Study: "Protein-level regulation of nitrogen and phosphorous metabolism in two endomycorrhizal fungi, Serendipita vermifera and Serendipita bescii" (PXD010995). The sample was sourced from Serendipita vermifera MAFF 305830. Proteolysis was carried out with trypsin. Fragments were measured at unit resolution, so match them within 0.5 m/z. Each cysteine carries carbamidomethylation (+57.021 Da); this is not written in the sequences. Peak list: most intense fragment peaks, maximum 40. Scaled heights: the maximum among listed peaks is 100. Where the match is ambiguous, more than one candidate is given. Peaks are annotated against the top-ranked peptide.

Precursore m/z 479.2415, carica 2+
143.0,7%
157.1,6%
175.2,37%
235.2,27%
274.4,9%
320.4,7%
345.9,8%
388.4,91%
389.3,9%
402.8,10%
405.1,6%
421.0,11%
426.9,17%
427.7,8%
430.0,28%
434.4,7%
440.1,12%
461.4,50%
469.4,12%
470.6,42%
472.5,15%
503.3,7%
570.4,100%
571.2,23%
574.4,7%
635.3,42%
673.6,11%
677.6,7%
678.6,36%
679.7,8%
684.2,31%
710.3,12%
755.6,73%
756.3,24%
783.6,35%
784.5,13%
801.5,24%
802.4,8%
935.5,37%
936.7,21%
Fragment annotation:
  175.2 y1
  274.4 y2
  388.4 y3
  430.0 y7^2
  320.4 b3
  570.4 b5
  157.1 y1-18
  421.0 y7-18^2
  235.2 a2
  470.6 prec-18^2
  389.3 y3 iso1
  571.2 b5 iso1
Best match: VYGLDNVR and a sodium ion in place of a proton (+21.982 Da), position not fixed by the fragments
How sure: 0.90
Protein: GMC oxidoreductase (M408DRAFT_23834, A0A0C3B8J7) | Position in protein: 581-588 | Species: Serendipita vermifera | Measured neutral mass: 956.468 Da